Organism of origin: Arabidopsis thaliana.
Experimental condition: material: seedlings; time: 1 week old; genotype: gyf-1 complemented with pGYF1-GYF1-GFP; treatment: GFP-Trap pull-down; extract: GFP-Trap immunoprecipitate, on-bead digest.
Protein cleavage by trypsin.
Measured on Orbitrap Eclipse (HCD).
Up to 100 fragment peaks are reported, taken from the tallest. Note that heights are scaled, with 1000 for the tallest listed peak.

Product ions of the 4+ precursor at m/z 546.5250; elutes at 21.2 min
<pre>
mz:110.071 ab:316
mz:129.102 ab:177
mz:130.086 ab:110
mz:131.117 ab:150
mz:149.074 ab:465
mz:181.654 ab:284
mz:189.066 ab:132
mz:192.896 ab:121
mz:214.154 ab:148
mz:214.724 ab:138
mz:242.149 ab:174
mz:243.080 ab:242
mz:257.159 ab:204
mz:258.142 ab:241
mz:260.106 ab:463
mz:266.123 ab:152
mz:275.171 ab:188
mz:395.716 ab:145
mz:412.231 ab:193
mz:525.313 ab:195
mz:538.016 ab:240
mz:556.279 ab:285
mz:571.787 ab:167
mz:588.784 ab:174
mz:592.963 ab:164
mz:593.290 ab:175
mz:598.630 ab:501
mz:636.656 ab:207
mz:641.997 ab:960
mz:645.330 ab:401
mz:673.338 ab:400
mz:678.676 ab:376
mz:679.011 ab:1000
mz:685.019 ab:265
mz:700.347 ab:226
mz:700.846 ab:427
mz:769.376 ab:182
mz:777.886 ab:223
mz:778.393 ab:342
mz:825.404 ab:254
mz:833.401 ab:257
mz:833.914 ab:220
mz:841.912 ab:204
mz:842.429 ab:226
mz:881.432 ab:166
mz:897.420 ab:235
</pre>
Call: MQLQQHQLEQEHQLHQK
Reliability: 99%
Runners-up: n/a
Modified residues: none; Elemental formula: C92H147N31O29S; Error: +0.3 ppm; Explained intensity: 53%; Stretches of unproven order: M1-Q2, L3-Q4, H6-Q7, E9-E11, H12-Q13, Q16-K17
Assigned peaks: 110.07 immonium H, 129.10 y1-H2O, 130.09 y1-NH3, 214.15 QL-CO internal, 242.15 QL internal, 243.08 b2-NH3, 257.16 y2-H2O, 258.14 y2-NH3, 260.11 b2, 266.12 QH internal, 275.17 y2, 395.72 y6²⁺, 412.23 y3, 525.31 y4, 588.78 y9²⁺, 642.00 y15³⁺, 645.33 y10²⁺, 700.35 y11-H2O²⁺, 700.85 y11-NH3²⁺, 769.38 y12-NH3²⁺, 777.89 y12²⁺, 778.39 y12²⁺ 13C, 833.40 y13-NH3²⁺, 841.91 y13²⁺, 897.42 y14-NH3²⁺